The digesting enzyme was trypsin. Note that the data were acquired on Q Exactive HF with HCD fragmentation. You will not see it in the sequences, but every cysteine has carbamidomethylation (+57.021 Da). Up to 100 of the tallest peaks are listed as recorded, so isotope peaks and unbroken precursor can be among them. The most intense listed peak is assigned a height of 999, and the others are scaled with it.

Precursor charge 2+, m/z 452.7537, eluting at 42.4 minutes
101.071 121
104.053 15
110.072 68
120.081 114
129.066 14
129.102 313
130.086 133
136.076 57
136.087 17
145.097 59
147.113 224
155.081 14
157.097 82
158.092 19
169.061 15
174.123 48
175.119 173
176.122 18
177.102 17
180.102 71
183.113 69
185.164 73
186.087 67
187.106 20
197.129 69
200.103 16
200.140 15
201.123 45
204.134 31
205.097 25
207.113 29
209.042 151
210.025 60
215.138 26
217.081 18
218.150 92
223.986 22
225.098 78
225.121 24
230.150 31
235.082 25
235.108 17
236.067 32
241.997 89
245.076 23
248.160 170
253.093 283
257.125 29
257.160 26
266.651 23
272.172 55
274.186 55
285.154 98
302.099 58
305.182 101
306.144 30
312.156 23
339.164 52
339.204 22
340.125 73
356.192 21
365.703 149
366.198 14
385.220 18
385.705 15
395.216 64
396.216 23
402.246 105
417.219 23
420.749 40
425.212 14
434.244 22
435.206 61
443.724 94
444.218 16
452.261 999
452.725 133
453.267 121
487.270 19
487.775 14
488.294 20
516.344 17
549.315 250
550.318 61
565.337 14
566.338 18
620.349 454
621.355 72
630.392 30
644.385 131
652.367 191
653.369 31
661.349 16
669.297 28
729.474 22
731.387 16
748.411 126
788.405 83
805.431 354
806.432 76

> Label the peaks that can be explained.
175.119: y1 +R, 274.186: y2 +V, 402.246: y3 +Q, 549.315: y4 +F, 620.349: y5 +A, 748.411: y6 +Q, 805.431: y7 +G, 157.097: b2 +VG, 285.154: b3 +Q, 356.192: b4 +A, 158.092: y1-NH3, 385.220: y3-NH3, 266.651: y4-NH3++, 731.387: y6-NH3, 366.198: y6-NH3++, 788.405: y7-NH3, 339.164: b4-NH3, 129.102: a2, 257.160: a3, 257.125: internal GQA, 101.071: Q immonium, 120.081: F immonium, 176.122: y1 iso1, 550.318: y4 iso1, 621.355: y5 iso1, 806.432: y7 iso1

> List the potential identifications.
VGQAFQVR - almost certain, 99%
Likely interfering peptide: DHSLFSAK, 2+, precursor 452.73. Ions: 147.113: y1, 218.150: y2, 253.093: b2, 305.182: y3, 340.125: b3, 565.337: y5, 652.367: y6